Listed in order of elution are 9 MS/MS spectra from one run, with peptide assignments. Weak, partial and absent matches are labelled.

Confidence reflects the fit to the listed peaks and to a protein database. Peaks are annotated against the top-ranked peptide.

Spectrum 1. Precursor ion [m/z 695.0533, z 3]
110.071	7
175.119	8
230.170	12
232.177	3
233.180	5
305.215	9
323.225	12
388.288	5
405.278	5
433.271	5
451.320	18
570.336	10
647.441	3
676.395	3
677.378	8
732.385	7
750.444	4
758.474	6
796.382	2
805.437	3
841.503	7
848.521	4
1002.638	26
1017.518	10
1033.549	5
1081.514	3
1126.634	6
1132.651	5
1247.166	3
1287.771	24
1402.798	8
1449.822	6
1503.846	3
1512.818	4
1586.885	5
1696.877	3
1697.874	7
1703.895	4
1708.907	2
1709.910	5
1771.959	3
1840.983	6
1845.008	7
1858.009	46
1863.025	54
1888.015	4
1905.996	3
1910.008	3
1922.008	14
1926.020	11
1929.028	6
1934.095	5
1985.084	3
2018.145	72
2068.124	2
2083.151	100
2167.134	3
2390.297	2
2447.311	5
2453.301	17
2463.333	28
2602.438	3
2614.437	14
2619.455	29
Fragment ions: 175.119 (y1+ +R), 570.336 (y5+), 1002.638 (y6+ +K[+304.2071]), 1287.771 (y9+ +GLD), 1402.798 (y10+ +D), 1503.846 (y11+ +T), 433.271 (b1+ +[+304.2071]-Q), 796.382 (b4+ +M[+15.9949]TD), 1081.514 (b7+ +GLD), 1586.885 (y12-CH4SO+), 732.385 (b4-CH4SO+), 1017.518 (b7-CH4SO+), 1449.822 (b8-CH4SO+), 405.278 (a1+), 2083.151 (precursor+), 305.215 (cleaved tag)
Candidate: [+304.2071]-QM[+15.9949]TDGLDK[+304.2071]PGQIR, fairly confident, 90%
Mods: a TMTpro tag on the N-terminus, oxidation on M2 and a TMTpro tag on K8; Elemental formula: C76[13C]14H153N21[15N]4O28S; Theoretical neutral mass: 2082.1389 Da; Error: -0.4 ppm; Bond coverage: 7 of 12

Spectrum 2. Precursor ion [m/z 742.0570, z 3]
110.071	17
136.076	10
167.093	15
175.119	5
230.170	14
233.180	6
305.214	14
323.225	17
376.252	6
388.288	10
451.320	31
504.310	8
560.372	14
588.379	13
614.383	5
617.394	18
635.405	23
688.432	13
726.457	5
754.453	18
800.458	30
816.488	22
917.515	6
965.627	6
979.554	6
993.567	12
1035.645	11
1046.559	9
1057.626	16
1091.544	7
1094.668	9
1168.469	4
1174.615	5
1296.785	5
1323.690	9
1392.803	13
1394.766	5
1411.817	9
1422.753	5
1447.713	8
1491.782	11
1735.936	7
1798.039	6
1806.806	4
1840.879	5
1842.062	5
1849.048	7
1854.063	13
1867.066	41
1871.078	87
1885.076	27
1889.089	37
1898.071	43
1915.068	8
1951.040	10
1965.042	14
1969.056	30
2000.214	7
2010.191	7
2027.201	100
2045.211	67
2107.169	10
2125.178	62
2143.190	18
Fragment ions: 451.320 (y1+ +K[+304.2071]), 614.383 (y2+ +Y), 376.252 (b1+ +[+304.2071]-A), 560.372 (b3+ +IA), 754.453 (b4+ +H[+57.0215]), 917.515 (b5+ +Y), 1046.559 (b6+ +E), 1174.615 (b7+ +Q), 1447.713 (b10+ +SAD), 726.457 (a4+), 110.071 (H immonium), 136.076 (Y immonium), 305.214 (cleaved tag)
Candidate: [+304.2071]-AIAH[+57.0215]YEQSADYYK[+304.2071], tentative, 40%; alternatively another sequence or form, tentative, 60%

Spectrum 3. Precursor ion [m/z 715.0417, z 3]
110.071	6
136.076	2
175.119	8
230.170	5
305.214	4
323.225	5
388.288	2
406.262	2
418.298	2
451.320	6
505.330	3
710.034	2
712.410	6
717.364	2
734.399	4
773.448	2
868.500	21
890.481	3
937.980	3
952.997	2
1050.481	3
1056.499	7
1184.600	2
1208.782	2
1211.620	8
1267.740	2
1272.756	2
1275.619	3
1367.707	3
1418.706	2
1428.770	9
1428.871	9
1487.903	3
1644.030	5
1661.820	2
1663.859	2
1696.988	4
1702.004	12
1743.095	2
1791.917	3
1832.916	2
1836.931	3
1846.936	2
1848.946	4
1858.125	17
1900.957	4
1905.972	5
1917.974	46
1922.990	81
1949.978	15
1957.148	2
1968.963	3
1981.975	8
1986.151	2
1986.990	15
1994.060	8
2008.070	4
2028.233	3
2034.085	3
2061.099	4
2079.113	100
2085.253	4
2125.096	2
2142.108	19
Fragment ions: 175.119 (y1+ +R), 712.410 (y6+), 868.500 (y8+ +GV), 418.298 (b1+ +[+304.2071]-L), 505.330 (b2+ +S), 1275.619 (b9+), 1661.820 (y16-CH4SO+), 773.448 (b5-CH4SO+), 1211.620 (b9-CH4SO+), 1367.707 (b11-CH4SO+), 1663.859 (b14-CH4SO+), 1791.917 (b15-CH4SO+), 305.214 (cleaved tag)
Candidate: [+304.2071]-LSQM[+15.9949]GVTTDGVPAQQLR, carrying a sodium ion in place of a proton (+21.982 Da) at an undetermined site, tentative, 40%; alternatively another sequence or form, tentative, 60%

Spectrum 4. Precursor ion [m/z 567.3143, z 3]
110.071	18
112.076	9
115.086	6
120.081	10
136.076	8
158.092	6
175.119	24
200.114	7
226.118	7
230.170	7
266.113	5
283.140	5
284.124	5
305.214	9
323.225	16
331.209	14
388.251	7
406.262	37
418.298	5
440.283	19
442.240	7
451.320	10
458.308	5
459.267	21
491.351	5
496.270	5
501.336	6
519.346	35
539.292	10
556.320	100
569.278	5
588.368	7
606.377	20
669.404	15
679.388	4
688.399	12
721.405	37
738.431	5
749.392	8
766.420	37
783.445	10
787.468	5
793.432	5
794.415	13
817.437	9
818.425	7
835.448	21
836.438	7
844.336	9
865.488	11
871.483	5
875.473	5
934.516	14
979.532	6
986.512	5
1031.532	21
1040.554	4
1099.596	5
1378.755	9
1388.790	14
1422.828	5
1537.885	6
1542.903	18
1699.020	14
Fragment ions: 175.119 (y1+ +R), 331.209 (y3+ +GV), 459.267 (y4+ +Q), 556.320 (y5+ +P), 669.404 (y6+ +L), 766.420 (y7+ +N[-17.0265]), 865.488 (y8+ +V), 979.532 (y9+ +N), 406.262 (b1+ +[+304.2071]-T), 519.346 (b2+ +L), 606.377 (b3+ +S), 721.405 (b4+ +D), 835.448 (b5+ +N), 934.516 (b6+ +V), 1031.532 (b7+ +N[-17.0265]), 158.092 (y1-NH3+), 442.240 (y4-NH3+), 539.292 (y5-NH3+), 749.392 (y7-NH3+), 501.336 (b2-H2O+), 588.368 (b3-H2O+), 817.437 (b5-H2O+), 818.425 (b5-NH3+), 491.351 (a2+), 226.118 (internal PQ), 283.140 (internal PQG), 305.214 (cleaved tag)
Candidate: [+304.2071]-TLSDNVN[-17.0265]LPQGVR, leaning, 75%; alternatively another sequence or form, doubtful, 25%

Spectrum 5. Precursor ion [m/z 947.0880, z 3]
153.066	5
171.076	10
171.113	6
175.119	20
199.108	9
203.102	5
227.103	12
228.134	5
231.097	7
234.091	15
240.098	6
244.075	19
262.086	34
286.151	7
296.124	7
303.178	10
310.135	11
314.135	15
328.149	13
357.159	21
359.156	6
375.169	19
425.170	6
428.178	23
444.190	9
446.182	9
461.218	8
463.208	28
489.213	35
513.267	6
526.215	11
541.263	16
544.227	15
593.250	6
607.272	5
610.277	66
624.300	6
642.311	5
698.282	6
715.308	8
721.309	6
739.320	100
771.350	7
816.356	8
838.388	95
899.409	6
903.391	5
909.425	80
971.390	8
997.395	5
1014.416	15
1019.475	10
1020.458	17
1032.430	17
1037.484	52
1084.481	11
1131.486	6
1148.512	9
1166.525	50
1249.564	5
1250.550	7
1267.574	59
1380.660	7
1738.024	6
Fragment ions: 175.119 (y1+ +R), 303.178 (y2+ +Q), 463.208 (y3+ +C[+57.0215]), 610.277 (y4+ +F), 739.320 (y5+ +E), 838.388 (y6+ +V), 909.425 (y7+ +A), 1037.484 (y8+ +Q), 1166.525 (y9+ +E), 1267.574 (y10+ +T), 1380.660 (y11+ +L), 262.086 (b2+ +C[+57.0215]T), 375.169 (b3+ +L), 489.213 (b4+ +N), 715.308 (b6+ +PE), 816.356 (b7+ +T), 903.391 (b8+ +S), 1032.430 (b9+ +E), 286.151 (y2-NH3+), 446.182 (y3-NH3+), 593.250 (y4-NH3+), 721.309 (y5-H2O+), 1019.475 (y8-H2O+), 1020.458 (y8-NH3+), 1148.512 (y9-H2O+), 1249.564 (y10-H2O+), 1250.550 (y10-NH3+), 244.075 (b2-H2O+), 357.159 (b3-H2O+), 698.282 (b6-NH3+), 1014.416 (b9-H2O+), 234.091 (a2+), 461.218 (a4+), 171.113 (internal AV), 199.108 (internal PT), 203.102 (internal ET-CO), 227.103 (internal PE), 228.134 (internal LN), 231.097 (internal ET), 296.124 (internal SEP-H2O), 314.135 (internal SEP), 328.149 (internal PET), 359.156 (internal TEQ), 428.178 (internal PTDN), 541.263 (internal PTDNL), 544.227 (internal PETSE), 642.311 (internal PTDNLT)
Candidate: C[+57.0215]TLNPETSEPTDNLTEQAVEFC[+57.0215]QR, confident, 99%
Mods: carbamidomethylation on C1 and carbamidomethylation on C22; Elemental formula: C116H183N33O46S2; Theoretical neutral mass: 2838.2436 Da; Error: -0.5 ppm; Bond coverage: 18 of 23

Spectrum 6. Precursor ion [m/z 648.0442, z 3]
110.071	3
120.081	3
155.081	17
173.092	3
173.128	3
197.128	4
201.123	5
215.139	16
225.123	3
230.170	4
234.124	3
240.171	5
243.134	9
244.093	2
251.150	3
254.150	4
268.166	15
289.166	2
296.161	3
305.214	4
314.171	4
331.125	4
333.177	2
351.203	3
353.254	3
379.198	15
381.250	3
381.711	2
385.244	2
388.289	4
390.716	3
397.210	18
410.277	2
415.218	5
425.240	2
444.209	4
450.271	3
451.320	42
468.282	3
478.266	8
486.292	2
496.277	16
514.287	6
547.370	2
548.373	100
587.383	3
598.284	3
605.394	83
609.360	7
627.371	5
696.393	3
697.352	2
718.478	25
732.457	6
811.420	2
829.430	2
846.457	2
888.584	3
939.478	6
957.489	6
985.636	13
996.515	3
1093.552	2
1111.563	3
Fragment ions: 451.320 (y1+ +K[+304.2071]), 548.373 (y2+ +P), 605.394 (y3+ +G), 718.478 (y4+ +L), 888.584 (y6+ +GL), 985.636 (y7+ +P), 243.134 (b2+ +EL), 314.171 (b3+ +A), 415.218 (b4+ +T), 514.287 (b5+ +V), 627.371 (b6+ +L), 829.430 (b8+ +SD), 957.489 (b9+ +Q), 1111.563 (b11+ +PG), 587.383 (y3-H2O+), 225.123 (b2-H2O+), 296.161 (b3-H2O+), 397.210 (b4-H2O+), 496.277 (b5-H2O+), 609.360 (b6-H2O+), 696.393 (b7-H2O+), 811.420 (b8-H2O+), 939.478 (b9-H2O+), 1093.552 (b11-H2O+), 215.139 (a2+), 486.292 (a5+), 155.081 (internal PG), 173.092 (internal AT), 173.128 (internal TV-CO), 201.123 (internal TV), 244.093 (internal DQ), 268.166 (internal PGL), 331.125 (internal SDQ), 381.250 (internal PGLL), 385.244 (internal LATV), 444.209 (internal LSDQ), 305.214 (cleaved tag)
Candidate: ELATVLSDQPGLLGPK[+304.2071], confident, 99%
Mods: a TMTpro tag on K16; Elemental formula: C81[13C]7H149N19[15N]2O27; Theoretical neutral mass: 1941.1107 Da; Error: +0.0 ppm; Bond coverage: 13 of 15

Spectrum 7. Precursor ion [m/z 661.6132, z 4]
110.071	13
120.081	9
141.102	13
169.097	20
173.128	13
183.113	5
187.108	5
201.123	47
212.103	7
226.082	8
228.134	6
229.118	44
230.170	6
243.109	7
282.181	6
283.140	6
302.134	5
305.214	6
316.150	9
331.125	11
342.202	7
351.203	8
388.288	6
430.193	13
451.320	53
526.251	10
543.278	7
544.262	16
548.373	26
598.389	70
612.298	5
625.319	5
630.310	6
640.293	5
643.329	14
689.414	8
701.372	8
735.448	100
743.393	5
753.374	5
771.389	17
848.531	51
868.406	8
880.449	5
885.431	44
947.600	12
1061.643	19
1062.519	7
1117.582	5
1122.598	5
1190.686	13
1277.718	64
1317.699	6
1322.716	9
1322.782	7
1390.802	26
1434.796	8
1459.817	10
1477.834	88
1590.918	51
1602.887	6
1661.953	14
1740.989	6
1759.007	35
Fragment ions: 451.320 (y1+ +K[+304.2071]), 598.389 (y2+ +F), 735.448 (y3+ +H), 848.531 (y4+ +L), 947.600 (y5+ +V), 1061.643 (y6+ +N), 1190.686 (y7+ +E), 1277.718 (y8+ +S), 1390.802 (y9+ +I), 1477.834 (y10+ +S), 1590.918 (y11+ +I), 1661.953 (y12+ +A), 1759.007 (y13+ +P), 229.118 (b2+ +VE), 342.202 (b3+ +L), 544.262 (b5+ +SD), 643.329 (b6+ +V), 771.389 (b7+ +Q), 885.431 (b8+ +N), 1459.817 (y10-H2O+), 1740.989 (y13-H2O+), 526.251 (b5-H2O+), 625.319 (b6-H2O+), 753.374 (b7-H2O+), 868.406 (b8-NH3+), 201.123 (a2+), 743.393 (a7+), 141.102 (internal PA-CO), 169.097 (internal PA), 212.103 (internal NP), 228.134 (internal VQ), 243.109 (internal QN), 282.181 (internal PAI), 283.140 (internal NPA), 302.134 (internal SDV), 316.150 (internal LSD), 331.125 (internal SEN), 430.193 (internal SDVQ), 110.071 (H immonium), 120.081 (F immonium), 305.214 (cleaved tag)
Candidate: VELSDVQNPAISISENVLHFK[+304.2071], confident, 99%
Mods: a TMTpro tag on K21; Elemental formula: C112[13C]7H192N28[15N]2O37; Theoretical neutral mass: 2642.4240 Da; Error: -0.1 ppm; Bond coverage: 18 of 20

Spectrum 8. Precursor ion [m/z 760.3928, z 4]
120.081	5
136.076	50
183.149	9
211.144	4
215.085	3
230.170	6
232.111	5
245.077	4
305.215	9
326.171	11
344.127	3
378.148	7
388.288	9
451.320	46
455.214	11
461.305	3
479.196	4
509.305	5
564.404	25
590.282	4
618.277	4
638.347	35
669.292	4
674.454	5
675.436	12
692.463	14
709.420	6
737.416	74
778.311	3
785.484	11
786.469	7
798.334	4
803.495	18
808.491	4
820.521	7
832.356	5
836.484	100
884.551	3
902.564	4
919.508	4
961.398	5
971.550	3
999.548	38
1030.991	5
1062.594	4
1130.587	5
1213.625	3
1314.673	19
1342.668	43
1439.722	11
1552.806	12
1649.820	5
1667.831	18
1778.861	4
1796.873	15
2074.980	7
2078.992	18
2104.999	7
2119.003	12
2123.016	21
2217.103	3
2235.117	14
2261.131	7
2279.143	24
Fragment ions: 451.320 (y1+ +K[+304.2071]), 564.404 (y2+ +L), 692.463 (y3+ +Q), 820.521 (y4+ +Q), 509.305 (b2+ +[+304.2071]-GF), 638.347 (b3+ +E), 737.416 (b4+ +V), 836.484 (b5+ +V), 999.548 (b6+ +Y), 1130.587 (b7+ +M), 1213.625 (b8+ +T[-18.0106]), 1342.668 (b9+ +E), 1439.722 (b10+ +P), 1552.806 (b11+ +I), 1667.831 (b12+ +D), 1796.873 (b13+ +E), 674.454 (y3-H2O+), 675.436 (y3-NH3+), 803.495 (y4-NH3+), 902.564 (y5-NH3+), 1062.594 (y6-NH3+), 1649.820 (b12-H2O+), 1778.861 (b13-H2O+), 709.420 (a4+), 808.491 (a5+), 971.550 (a6+), 1314.673 (a9+), 183.149 (internal PI-CO), 211.144 (internal PI), 215.085 (internal MT[-18.0106]), 245.077 (internal DE), 326.171 (internal PID), 344.127 (internal MT[-18.0106]E), 378.148 (internal YMT[-18.0106]), 455.214 (internal EPID), 618.277 (internal PIDEY), 778.311 (internal PIDEYC[+57.0215]), 120.081 (F immonium), 136.076 (Y immonium), 305.215 (cleaved tag)
Candidate: [+304.2071]-GFEVVYMT[-18.0106]EPIDEYC[+57.0215]VQQLK[+304.2071], leaning, 70%; alternatively [+304.2071]-GFEVVYMTE[-18.0106]PIDEYC[+57.0215]VQQLK[+304.2071], doubtful, 20%

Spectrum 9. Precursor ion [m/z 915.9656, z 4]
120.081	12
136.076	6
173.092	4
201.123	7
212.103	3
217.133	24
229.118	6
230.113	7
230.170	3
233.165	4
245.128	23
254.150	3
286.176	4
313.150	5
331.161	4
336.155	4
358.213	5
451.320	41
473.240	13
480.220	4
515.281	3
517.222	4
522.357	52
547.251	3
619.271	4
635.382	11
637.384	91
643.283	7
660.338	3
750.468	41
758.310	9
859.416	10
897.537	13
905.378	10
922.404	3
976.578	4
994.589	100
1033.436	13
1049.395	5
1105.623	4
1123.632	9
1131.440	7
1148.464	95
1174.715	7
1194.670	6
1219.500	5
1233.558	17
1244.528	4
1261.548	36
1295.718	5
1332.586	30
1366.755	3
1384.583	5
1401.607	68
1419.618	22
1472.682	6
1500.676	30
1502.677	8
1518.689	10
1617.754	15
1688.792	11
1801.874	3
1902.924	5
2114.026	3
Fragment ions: 451.320 (y1+ +K[+304.2071]), 522.357 (y2+ +A), 637.384 (y3+ +D), 750.468 (y4+ +I), 897.537 (y5+ +F), 994.589 (y6+ +P), 1123.632 (y7+ +E), 1194.670 (y8+ +A), 1295.718 (y9+ +T), 1366.755 (y10+ +A), 229.118 (b2+ +VE), 480.220 (b4+ +NH), 643.283 (b5+ +Y), 758.310 (b6+ +D), 905.378 (b7+ +F), 1033.436 (b8+ +Q), 517.222 (b8++), 1148.464 (b9+ +D), 1261.548 (b10+ +I), 1332.586 (b11+ +A), 1419.618 (b12+ +S), 1518.689 (b13+ +V), 1617.754 (b14+ +V), 1688.792 (b15+ +A), 1801.874 (b16+ +L), 1902.924 (b17+ +T), 976.578 (y6-H2O+), 1105.623 (y7-H2O+), 1131.440 (b9-NH3+), 1244.528 (b10-NH3+), 1401.607 (b12-H2O+), 1500.676 (b13-H2O+), 2114.026 (b19-H2O+), 201.123 (a2+), 1233.558 (a10+), 173.092 (internal AT), 212.103 (internal TQ-H2O), 217.133 (internal PF-CO), 230.113 (internal TQ), 245.128 (internal PF), 286.176 (internal SVV), 313.150 (internal TQT-H2O), 331.161 (internal TQT), 336.155 (internal TYA), 358.213 (internal PFI), 473.240 (internal PFID), 120.081 (F immonium), 136.076 (Y immonium)
Candidate: VENHYDFQDIASVVALTQTYATAEPFIDAK[+304.2071], confident, 99%
Mods: a TMTpro tag on K30; Elemental formula: C160[13C]7H251N37[15N]2O53; Theoretical neutral mass: 3659.8320 Da; Error: +0.4 ppm; Bond coverage: 25 of 29

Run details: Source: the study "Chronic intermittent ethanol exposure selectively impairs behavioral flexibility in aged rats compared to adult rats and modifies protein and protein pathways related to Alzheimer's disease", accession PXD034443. organism=Rattus norvegicus. The sample: material: hippocampus; time: young adult (8 weeks old at start); tmt mix: ethanol gavage and water gavage rats; fraction: 23. For digestion, trypsin was used. The peptides were measured on Q Exactive HF.